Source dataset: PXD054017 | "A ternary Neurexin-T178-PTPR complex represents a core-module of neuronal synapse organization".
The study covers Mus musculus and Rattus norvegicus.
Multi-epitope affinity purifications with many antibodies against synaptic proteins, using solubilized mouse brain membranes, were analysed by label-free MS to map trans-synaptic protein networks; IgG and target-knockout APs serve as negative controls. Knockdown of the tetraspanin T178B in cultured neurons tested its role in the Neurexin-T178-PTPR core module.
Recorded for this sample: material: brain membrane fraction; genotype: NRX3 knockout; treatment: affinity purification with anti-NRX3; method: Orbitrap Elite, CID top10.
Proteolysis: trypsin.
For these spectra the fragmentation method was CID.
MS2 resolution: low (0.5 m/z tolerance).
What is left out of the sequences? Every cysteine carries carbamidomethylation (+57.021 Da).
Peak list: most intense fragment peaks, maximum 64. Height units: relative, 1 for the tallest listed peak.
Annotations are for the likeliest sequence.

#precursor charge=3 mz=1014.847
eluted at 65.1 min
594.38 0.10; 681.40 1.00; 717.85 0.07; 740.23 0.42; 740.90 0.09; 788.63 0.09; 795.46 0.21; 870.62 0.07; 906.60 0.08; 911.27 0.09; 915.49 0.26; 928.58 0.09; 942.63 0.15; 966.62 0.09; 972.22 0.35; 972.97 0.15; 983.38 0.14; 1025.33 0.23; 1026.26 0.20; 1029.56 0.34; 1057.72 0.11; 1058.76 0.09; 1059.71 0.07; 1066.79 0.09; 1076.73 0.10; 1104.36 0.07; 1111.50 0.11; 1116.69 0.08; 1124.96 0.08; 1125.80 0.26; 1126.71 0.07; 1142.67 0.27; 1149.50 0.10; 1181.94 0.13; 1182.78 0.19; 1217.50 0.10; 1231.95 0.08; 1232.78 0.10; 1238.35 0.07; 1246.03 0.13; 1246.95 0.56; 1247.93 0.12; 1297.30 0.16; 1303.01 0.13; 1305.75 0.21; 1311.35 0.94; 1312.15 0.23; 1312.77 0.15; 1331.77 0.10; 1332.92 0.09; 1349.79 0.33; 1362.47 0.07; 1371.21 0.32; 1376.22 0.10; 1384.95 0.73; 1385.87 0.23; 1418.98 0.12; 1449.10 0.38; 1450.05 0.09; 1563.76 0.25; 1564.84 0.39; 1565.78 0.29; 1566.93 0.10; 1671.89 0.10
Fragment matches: 594.38 b9++ | 740.23 y12++ | 911.27 b14++ or y22+++ | 1025.33 b16++ | 1057.72 y17++ | 1124.96 b18++ | 1181.94 b19++ | 1182.78 y19++ | 1246.03 b20++ | 1563.76 b12
Suggested sequence: FYNRPLHCVFNDTRLDTVLEEFKK isolated at M+1 (moderate); else FYNRPLHCVFN[Deamidated]DTRLDTVLEEFKK (very weak)